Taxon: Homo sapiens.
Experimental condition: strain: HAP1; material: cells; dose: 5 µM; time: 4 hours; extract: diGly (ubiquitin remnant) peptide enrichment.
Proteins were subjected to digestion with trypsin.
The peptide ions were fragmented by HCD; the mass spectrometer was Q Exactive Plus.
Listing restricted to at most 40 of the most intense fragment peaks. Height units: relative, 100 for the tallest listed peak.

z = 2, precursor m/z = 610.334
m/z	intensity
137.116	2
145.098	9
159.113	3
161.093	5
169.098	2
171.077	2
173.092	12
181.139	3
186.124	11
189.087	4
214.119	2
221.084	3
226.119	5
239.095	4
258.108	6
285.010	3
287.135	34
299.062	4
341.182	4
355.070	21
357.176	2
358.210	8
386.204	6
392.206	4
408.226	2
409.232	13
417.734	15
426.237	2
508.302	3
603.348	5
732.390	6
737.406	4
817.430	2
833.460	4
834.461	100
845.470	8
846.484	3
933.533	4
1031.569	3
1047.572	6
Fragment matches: 603.348: y6, 732.390: y7 +E, 845.470: y8 +L, 1031.569: y10 +SV, 189.087: b2 +TS, 171.077: b2-H2O, 258.108: b3-H2O, 357.176: b4-H2O, 161.093: a2
Ranked matches:
  TSSVLEGSALQK 90%
PTMs: none
Molecular formula: C51H90N14O20
Calculated mass: 1218.6456 Da
Matched intensity: 12%
Cleavages seen: 4 of 11
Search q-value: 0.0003
Protein match: Ligand-dependent nuclear receptor corepressor-like protein (LCORL, Q8N3X6)
Protein positions: 442-453
Protein's organism: Homo sapiens
Measured neutral mass: 1218.653 Da
Stretches of unproven order: T1-S2, S3-V4, G7-K12